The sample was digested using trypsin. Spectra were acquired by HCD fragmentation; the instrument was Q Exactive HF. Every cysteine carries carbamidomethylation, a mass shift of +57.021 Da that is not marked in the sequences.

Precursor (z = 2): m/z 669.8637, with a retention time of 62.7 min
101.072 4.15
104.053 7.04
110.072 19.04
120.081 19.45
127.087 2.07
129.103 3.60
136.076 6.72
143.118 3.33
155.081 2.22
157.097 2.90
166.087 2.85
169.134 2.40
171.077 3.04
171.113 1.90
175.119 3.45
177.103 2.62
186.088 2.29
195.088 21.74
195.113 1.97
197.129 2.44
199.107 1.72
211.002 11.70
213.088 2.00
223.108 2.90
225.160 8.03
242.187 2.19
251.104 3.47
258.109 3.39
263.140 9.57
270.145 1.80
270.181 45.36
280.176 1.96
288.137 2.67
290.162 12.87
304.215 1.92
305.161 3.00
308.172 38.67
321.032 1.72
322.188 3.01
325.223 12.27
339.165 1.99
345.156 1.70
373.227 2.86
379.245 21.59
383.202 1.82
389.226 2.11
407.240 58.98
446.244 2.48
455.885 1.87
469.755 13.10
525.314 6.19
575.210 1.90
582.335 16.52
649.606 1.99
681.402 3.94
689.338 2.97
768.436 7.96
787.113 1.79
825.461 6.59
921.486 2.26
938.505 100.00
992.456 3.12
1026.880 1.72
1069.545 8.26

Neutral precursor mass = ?
1337.713 Da, the result of (m/z minus 1.00728) times 2.

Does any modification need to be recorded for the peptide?
Yes, the peptide has oxidation on P5.

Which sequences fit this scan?
1. VGLMP(+15.99)GSVGPVGPR, probability 0.99

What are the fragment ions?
{"104.053": "imm M", "127.087": "internal-GP-CO", "129.103": "a2", "143.118": "internal-GL-CO", "155.081": "internal-GP", "157.097": "b2", "169.134": "internal-PV-CO", "171.077": "internal-P(+15.99)G", "171.113": "internal-GL", "175.119": "y1", "197.129": "internal-PV", "242.187": "a3", "258.109": "internal-P(+15.99)GS", "270.181": "b3", "469.755": "y10^2+", "525.314": "y5", "582.335": "y6", "681.402": "y7", "768.436": "y8", "825.461": "y9", "921.486": "y10-NH3", "938.505": "y10", "1069.545": "y11"}

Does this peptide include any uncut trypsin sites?
No site was missed.